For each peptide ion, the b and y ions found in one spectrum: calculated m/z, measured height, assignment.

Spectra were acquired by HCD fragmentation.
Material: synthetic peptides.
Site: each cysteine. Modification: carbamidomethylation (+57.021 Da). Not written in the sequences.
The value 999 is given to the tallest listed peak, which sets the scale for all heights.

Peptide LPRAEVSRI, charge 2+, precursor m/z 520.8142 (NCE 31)
367.245(10) [b3]
415.746(20) [y7++]
455.267(70) [b8++]
464.272(999) [y8++]
474.303(20) [y4]
567.325(30) [b5]
666.393(20) [b6]
674.383(40) [y6]
753.425(20) [b7]

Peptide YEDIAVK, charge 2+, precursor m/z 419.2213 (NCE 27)
147.113(200) [y1]
246.181(190) [y2]
293.113(220) [b2]
317.218(230) [y3]
408.140(130) [b3]
430.302(210) [y4]
521.224(20) [b4]
545.329(989) [y5]
592.261(40) [b5]
674.372(999) [y6]

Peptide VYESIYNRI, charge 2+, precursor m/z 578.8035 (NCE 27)
263.139(430) [b2]
288.203(20) [y2]
392.182(90) [b3]
402.246(100) [y3]
479.214(50) [b4]
529.269(40) [y8++]
565.309(500) [y4]
678.393(170) [y5]
765.425(639) [y6]
894.468(999) [y7]
1057.531(180) [y8]

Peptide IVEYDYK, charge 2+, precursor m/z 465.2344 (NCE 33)
147.113(240) [y1]
213.160(280) [b2]
310.176(999) [y2]
342.202(30) [b3]
425.203(280) [y3]
588.266(320) [y4]
717.309(779) [y5]
816.377(549) [y6]

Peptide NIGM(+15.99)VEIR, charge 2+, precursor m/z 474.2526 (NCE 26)
175.119(20) [y1]
228.134(170) [b2]
285.156(20) [b3]
288.203(50) [y2]
360.689(10) [y6++]
417.231(50) [y7++]
432.191(10) [b4]
516.314(60) [y4]
663.349(60) [y5]
720.371(999) [y6]

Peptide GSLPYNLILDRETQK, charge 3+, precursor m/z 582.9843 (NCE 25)
145.061(10) [b2]
258.145(20) [b3]
615.346(40) [y10++]
661.363(10) [y5]
696.878(70) [y11++]
736.891(30) [b13++]
745.404(999) [y12++]
801.946(50) [y13++]
889.474(10) [y7]

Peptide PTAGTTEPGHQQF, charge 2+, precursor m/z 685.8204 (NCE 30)
166.086(90) [y1]
199.108(400) [b2]
270.145(270) [b3]
327.166(210) [b4]
428.214(120) [b5]
475.222(150) [b10++]
539.252(360) [b11++]
559.262(80) [y4]
603.281(330) [b12++]
658.304(190) [b7]
713.337(999) [y6]
842.379(150) [y7]
943.427(120) [y8]
949.437(190) [b10]
1044.474(110) [y9]
1077.496(120) [b11]
1101.496(360) [y10]
1172.533(220) [y11]